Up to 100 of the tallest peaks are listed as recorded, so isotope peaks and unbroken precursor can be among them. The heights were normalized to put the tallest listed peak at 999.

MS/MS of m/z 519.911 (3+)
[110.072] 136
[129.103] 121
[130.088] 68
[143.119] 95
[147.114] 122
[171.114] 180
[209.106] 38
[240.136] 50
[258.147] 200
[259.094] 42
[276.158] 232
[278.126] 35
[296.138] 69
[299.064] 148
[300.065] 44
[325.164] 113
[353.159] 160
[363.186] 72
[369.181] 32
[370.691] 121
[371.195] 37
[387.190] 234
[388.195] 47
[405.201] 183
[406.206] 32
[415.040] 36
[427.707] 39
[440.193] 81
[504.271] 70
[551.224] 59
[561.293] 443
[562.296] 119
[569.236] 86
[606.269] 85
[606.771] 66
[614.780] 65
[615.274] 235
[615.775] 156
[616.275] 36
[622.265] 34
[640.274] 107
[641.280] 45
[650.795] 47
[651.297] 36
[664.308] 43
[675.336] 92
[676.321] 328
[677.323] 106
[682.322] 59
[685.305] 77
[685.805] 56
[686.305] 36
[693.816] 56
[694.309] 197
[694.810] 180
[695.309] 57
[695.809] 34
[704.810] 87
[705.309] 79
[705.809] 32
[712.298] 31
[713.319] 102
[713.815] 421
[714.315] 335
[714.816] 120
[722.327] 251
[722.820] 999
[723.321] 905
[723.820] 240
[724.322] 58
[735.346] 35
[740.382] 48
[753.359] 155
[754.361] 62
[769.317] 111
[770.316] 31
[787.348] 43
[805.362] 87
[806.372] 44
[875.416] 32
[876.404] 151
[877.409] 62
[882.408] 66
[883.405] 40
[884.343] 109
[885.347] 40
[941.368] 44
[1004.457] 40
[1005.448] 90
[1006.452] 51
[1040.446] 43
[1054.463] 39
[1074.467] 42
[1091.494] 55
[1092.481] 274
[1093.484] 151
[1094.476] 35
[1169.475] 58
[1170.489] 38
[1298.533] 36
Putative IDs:
1) LGSAHSEAEN[Deamidated]GVEEK, probability 0.90
Modified residues: deamidation on N10; Theoretical neutral mass: 1556.6954 Da; Intensity explained: 78%; Bonds covered: 14 of 14; From protein: GRAM domain-containing protein 2B (GRAMD2B, Q96HH9); Species: Homo sapiens
Annotated peaks: 722.820 (y14++), 723.321 (y14++ M+1), 561.293 (y5), 713.815 (y14-H2O++), 714.315 (y14-H2O++ M+1), 676.321 (y6), 1092.481 (y10), 723.820 (y14++ M+2), 615.274 (y11++), 387.190 (y3-H2O), 276.158 (y2), 258.147 (b3), 694.309 (y13++), 405.201 (y3), 171.114 (b2), 694.810 (y13++ M+1), 353.159 (internal GSAH), 615.775 (y11++ M+1), 753.359 (b8), 1093.484 (y10 M+1), 876.404 (y8), 110.072 (immonium H), 147.114 (y1), 129.103 (y1-H2O), 714.816 (y14-H2O++ M+2), 562.296 (y5 M+1), 677.323 (y6 M+1), 143.119 (a2), 1005.448 (y9), 805.362 (y7), 606.269 (y11-H2O++), 685.305 (y13-H2O++), 504.271 (y4), 296.138 (internal SAH), 130.088 (y1-NH3), 606.771 (y11-H2O++ M+1), 882.408 (b9), 754.361 (b8 M+1), 877.409 (y8 M+1), 682.322 (b7), 724.322 (y14++ M+3), 695.309 (y13++ M+2), 685.805 (y13-H2O++ M+1), 1006.452 (y9 M+1), 240.136 (b3-H2O), 388.195 (y3-H2O M+1), 650.795 (y12++), 806.372 (y7 M+1), 787.348 (y7-H2O), 664.308 (b7-H2O), 259.094 (internal EE), 1074.467 (y10-H2O), 883.405 (b9 M+1), 1054.463 (b11), 209.106 (internal AH), 651.297 (y12++ M+1), 616.275 (y11++ M+2), 686.305 (y13-H2O++ M+2), 735.346 (b8-H2O), 278.126 (internal SAH-H2O), 695.809 (y13++ M+3), 406.206 (y3 M+1)

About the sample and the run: Species of origin: Homo sapiens. enzyme=trypsin. Fragmentation: HCD.